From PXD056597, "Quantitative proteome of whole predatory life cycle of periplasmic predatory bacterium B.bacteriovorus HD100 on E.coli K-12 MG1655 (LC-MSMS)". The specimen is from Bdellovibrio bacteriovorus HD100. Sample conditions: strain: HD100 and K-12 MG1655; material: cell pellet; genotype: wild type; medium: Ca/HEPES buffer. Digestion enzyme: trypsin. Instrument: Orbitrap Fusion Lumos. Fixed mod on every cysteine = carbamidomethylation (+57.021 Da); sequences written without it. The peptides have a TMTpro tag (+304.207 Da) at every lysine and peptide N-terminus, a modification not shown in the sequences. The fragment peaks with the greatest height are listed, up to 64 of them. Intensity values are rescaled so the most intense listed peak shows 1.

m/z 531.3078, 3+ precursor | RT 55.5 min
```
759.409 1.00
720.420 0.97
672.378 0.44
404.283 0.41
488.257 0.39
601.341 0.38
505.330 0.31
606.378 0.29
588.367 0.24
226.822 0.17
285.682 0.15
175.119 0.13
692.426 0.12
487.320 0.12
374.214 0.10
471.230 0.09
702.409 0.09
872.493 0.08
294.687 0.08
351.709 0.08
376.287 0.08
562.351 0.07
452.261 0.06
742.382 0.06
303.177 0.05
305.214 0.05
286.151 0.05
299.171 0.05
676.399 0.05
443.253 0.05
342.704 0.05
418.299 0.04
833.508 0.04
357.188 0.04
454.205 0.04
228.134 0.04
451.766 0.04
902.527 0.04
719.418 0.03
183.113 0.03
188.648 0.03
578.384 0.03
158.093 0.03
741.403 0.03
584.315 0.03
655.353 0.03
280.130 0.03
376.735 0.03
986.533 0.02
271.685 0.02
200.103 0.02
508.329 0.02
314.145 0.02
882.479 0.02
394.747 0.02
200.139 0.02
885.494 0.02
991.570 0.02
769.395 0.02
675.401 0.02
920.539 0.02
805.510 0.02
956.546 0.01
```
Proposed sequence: VTTNISALNAQR
Conf.: 0.50
Could also be: VTTNISAINAQR - 0.50
Leucine and isoleucine cannot be told apart here.
Measured neutral mass: 1590.902 Da
Peaks accounted for for the leading candidate:
y1 175.119
y2 303.177
y3 374.214
y4 488.257
y5 601.341
y6 672.378
y7 759.409
y8 872.493
y9 986.533
b1 404.283
b2 505.330
b3 606.378
b4 720.420
b5 833.508
b6 920.539
b7 991.570
y1-17 158.093
y2-17 286.151
y3-17 357.188
y4-17 471.230
y5-17 584.315
y6-17 655.353
y7-18 741.403
y7-17 742.382
b2-18 487.320
b3-18 588.367
b4-18 702.409
b6-18 902.527
a1 376.287
a3 578.384
a4 692.426
a5 805.510
int(AQ) 200.103
int(NI-28) 200.139
int(NI) 228.134
int(ALN) 299.171
int(NAQ) 314.145
cleaved tag 305.214